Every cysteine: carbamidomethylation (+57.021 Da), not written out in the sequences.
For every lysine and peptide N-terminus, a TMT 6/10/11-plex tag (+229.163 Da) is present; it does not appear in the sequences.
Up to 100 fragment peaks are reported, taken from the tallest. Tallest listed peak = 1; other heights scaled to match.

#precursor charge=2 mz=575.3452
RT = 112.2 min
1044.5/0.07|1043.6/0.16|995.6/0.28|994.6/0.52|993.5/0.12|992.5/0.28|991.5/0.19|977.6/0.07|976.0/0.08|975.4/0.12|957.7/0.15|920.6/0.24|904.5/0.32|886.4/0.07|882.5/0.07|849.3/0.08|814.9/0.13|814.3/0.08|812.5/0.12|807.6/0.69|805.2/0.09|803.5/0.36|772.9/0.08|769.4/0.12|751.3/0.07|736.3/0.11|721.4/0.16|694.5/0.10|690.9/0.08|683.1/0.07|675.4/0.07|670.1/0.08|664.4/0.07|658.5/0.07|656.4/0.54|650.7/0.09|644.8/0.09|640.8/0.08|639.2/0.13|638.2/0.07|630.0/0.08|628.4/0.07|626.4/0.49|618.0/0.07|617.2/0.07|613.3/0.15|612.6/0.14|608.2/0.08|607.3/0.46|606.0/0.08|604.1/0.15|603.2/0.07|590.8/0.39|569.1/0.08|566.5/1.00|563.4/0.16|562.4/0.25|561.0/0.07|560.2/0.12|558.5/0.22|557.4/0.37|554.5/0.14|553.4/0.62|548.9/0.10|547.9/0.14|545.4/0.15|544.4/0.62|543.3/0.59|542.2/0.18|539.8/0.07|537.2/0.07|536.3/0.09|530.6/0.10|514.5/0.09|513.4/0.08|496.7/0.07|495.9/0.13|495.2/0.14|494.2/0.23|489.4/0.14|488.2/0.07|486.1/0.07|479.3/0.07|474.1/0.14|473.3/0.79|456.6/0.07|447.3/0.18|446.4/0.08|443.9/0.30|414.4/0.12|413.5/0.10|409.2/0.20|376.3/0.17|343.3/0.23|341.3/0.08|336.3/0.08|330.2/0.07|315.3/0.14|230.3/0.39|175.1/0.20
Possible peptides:
#1 LAELFTAR | 99%
Calculated monoisotopic mass: 1148.6756 Da
Explained intensity: 29%
Cleavages seen: 7 of 7
Precursor neutral mass: 1148.676 Da
Specificity: one end was not made by the enzyme
Residues the ladder does not order: none
Peak identities: 175.1 is y1, 315.3 is a1, 330.2 is y3-NH3, 343.3 is b1, 414.4 is b2, 494.2 is y4, 543.3 is b3, 566.5 is parent-H2O++, 607.3 is y5, 608.2 is y5 M+1, 628.4 is a4, 656.4 is b4, 736.3 is y6, 803.5 is b5, 807.6 is y7, 904.5 is b6

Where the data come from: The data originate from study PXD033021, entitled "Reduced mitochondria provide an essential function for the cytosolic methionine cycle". This sample is of Paratrimastix pyriformis origin. Sample details: material: cells; tmt channels: differential centrifugation subcellular fractions (LOPIT). The digestion used trypsin. Mass spectrometer: Orbitrap Fusion. Fragmentation method: CID. Low-resolution MS/MS; allow 0.5 m/z on fragment masses.